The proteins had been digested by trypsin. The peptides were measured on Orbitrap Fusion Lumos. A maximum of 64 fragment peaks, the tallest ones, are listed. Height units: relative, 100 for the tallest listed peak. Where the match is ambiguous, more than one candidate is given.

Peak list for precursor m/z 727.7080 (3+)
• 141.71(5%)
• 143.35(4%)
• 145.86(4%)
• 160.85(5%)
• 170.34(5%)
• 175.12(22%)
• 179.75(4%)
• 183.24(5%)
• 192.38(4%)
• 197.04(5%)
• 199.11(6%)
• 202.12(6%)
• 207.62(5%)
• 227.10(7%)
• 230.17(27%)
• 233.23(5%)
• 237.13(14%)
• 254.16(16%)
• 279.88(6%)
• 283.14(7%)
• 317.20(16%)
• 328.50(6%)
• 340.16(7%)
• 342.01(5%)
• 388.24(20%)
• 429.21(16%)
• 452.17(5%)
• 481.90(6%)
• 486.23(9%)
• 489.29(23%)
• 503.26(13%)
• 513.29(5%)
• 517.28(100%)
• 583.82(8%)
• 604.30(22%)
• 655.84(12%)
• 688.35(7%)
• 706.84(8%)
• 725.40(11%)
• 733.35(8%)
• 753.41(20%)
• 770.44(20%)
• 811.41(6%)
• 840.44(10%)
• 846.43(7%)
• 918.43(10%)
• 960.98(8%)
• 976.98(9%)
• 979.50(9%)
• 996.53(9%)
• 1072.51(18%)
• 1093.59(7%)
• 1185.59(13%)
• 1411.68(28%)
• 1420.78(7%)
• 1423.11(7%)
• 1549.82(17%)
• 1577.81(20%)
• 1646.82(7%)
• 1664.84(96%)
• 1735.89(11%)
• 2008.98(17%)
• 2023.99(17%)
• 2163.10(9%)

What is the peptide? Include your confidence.
1. (tmt)-SAEPRPELGPGQETGPSSR: 0.99

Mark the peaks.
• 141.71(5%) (unassigned)
• 143.35(4%) (unassigned)
• 145.86(4%) (unassigned)
• 160.85(5%) (unassigned)
• 170.34(5%) (unassigned)
• 175.12(22%) (y1)
• 179.75(4%) (unassigned)
• 183.24(5%) (unassigned)
• 192.38(4%) (unassigned)
• 197.04(5%) (unassigned)
• 199.11(6%) (int EP-CO)
• 202.12(6%) (unassigned)
• 207.62(5%) (unassigned)
• 227.10(7%) (int EP)
• 230.17(27%) (cleaved tag)
• 233.23(5%) (unassigned)
• 237.13(14%) (unassigned)
• 254.16(16%) (int PR)
• 279.88(6%) (unassigned)
• 283.14(7%) (int PGQ)
• 317.20(16%) (b1)
• 328.50(6%) (unassigned)
• 340.16(7%) (int GPGQ)
• 342.01(5%) (unassigned)
• 388.24(20%) (b2)
• 429.21(16%) (y4-NH3)
• 452.17(5%) (unassigned)
• 481.90(6%) (unassigned)
• 486.23(9%) (y5-NH3)
• 489.29(23%) (a3)
• 503.26(13%) (y5)
• 513.29(5%) (unassigned)
• 517.28(100%) (b3)
• 583.82(8%) (b9^2)
• 604.30(22%) (y6)
• 655.84(12%) (unassigned)
• 688.35(7%) (unassigned)
• 706.84(8%) (unassigned)
• 725.40(11%) (unassigned)
• 733.35(8%) (y7)
• 753.41(20%) (b5-NH3)
• 770.44(20%) (b5)
• 811.41(6%) (unassigned)
• 840.44(10%) (unassigned)
• 846.43(7%) (unassigned)
• 918.43(10%) (y9)
• 960.98(8%) (unassigned)
• 976.98(9%) (unassigned)
• 979.50(9%) (b7-NH3)
• 996.53(9%) (b7)
• 1072.51(18%) (y11)
• 1093.59(7%) (unassigned)
• 1185.59(13%) (y12)
• 1411.68(28%) (y14)
• 1420.78(7%) (unassigned)
• 1423.11(7%) (unassigned)
• 1549.82(17%) (a13)
• 1577.81(20%) (b13)
• 1646.82(7%) (y16-H2O)
• 1664.84(96%) (y16)
• 1735.89(11%) (b15)
• 2008.98(17%) (unassigned)
• 2023.99(17%) (unassigned)
• 2163.10(9%) (unassigned)

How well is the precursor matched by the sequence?
The m/z should be 727.7081 in theory, so the error is -0.1 ppm.

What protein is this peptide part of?
Microtubule crosslinking factor 1 (MTCL1, A0A8P0NUU5), residues 1864 to 1882; it is shared, with other genes numbering 16.

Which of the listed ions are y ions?
y1, y5, y6, y7, y9, y11, y12, y14 and y16.

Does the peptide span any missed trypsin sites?
No site was missed.